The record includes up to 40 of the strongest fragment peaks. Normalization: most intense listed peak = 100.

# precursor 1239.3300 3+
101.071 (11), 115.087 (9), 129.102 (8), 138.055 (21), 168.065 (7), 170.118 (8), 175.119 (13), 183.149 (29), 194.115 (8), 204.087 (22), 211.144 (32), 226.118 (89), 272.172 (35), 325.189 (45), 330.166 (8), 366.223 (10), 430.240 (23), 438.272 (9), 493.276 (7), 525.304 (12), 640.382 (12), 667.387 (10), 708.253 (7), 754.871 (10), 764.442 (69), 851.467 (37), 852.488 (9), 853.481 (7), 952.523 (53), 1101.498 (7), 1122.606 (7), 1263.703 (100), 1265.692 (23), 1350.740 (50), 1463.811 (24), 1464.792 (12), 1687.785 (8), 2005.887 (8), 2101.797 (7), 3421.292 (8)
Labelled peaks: 175.119 [y1], 272.172 [y2], 667.387 [y6], 764.442 [y7], 851.467 [y8], 952.523 [y9], 1263.703 [y12], 1350.740 [y13], 1463.811 [y14], 330.166 [b3], 852.488 [b8], 183.149 [int PI-CO], 211.144 [int PI], 226.118 [int PQ], 325.189 [int PQV], 438.272 [int PQVL], 493.276 [int PPNAL], 525.304 [int PQVLS], 101.071 [imm Q]
Rank 1: EVTPILAQTQSSGPQTSTTPQVLSPTITSPPNALPR via the M+1 peak
ID confidence: 85%
Other possibilities: none
Modified residues: none | Molecular formula: C161H268N44O56 | Explained intensity: 73% | Cleavages seen: 11 of 35 | Protein match: Cell division cycle protein 27 homolog (CDC27, P30260) | Protein positions: 341-376 | Precursor neutral mass: 3714.968 Da (M+1 peak) | Order taken from the database: E1-T3, P4-Q8, T9-V22, P25-I27, P31-L34

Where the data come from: The sample originates from Homo sapiens. Sample details: material: peripheral blood mononuclear cells; treatment: inflammatory stimulation; extract: nuclear proteins; method: Q Exactive LC-MS/MS. Cleaved with trypsin. Peptide fragmentation: HCD.